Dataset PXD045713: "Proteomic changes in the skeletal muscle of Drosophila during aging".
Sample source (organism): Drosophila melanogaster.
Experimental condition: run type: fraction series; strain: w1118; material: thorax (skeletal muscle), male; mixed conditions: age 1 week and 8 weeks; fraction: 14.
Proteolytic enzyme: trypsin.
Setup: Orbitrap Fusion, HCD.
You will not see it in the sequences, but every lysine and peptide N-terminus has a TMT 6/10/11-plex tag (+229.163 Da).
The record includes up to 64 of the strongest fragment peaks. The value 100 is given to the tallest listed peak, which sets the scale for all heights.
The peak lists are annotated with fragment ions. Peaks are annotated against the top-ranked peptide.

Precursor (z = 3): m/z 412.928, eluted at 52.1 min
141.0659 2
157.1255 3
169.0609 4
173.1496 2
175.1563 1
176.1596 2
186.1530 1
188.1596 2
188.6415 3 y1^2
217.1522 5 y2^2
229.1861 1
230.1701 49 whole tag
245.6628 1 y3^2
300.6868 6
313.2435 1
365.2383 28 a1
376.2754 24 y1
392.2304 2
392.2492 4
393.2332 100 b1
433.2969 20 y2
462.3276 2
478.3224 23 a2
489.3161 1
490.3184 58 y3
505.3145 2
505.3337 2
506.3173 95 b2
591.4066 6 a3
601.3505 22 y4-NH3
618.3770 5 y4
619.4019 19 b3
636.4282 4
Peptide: YLLQGGK - 0.99
Modifications: only the fixed ones | Elemental formula: C52[13C]8H99N11[15N]2O14 | Bond coverage: 6 of 6 | Order not fixed by the main ion series: none